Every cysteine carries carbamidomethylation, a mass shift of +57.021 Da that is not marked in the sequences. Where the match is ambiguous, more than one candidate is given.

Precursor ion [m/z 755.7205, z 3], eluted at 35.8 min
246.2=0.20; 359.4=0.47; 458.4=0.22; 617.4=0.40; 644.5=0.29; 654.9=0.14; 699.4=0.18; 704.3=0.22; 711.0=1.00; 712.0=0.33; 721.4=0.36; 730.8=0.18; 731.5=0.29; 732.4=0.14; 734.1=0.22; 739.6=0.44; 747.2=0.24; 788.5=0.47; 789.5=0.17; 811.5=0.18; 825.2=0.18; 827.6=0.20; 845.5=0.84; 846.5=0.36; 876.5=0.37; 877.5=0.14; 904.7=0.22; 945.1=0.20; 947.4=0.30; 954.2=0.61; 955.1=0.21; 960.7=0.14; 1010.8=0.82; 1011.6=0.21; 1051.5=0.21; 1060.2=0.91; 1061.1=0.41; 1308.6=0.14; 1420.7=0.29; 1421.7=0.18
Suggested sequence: GIAM(+15.99)EVSTAASCLIGGSN(+0.98)AVIVK, strong, 95%
Mods: oxidation on M4 and deamidation on N18
Share of listed intensity explained: 77%
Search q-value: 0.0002
Species: Eubacterium limosum
Observed mass: 2264.140 Da
Order not shown by the fragments: G1-V6, T8-A9, S11-I14, N18-A19
Fragment annotation: 246.2 y2, 359.4 y3, 458.4 y4, 617.4 b6, 644.5 y6, 704.3 b7, 711.0 b14²⁺, 731.5 y7, 732.4 y7+i, 739.6 b15²⁺, 788.5 y8, 789.5 y8+i, 811.5 b17²⁺, 825.2 y17²⁺, 827.6 y9-H2O, 845.5 y9, 846.5 y9+i, 876.5 b9, 877.5 b9+i, 904.7 b19²⁺, 945.1 b20-H2O²⁺, 947.4 b10, 954.2 b20²⁺, 1010.8 b21²⁺, 1060.2 b22²⁺, 1420.7 b14, 1421.7 b14+i

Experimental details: Source species: Eubacterium limosum. Sample details: strain: ATCC 8486; genome: CP019962.1; material: cells; treatment: gamma-butyrobetaine as growth substrate; dose: 50 mM; medium: defined anaerobic low salt medium. The peptides result from digestion with trypsin. What were the spectra measured on? Orbitrap Fusion. The fragment scans are low resolution (about ±0.5 m/z).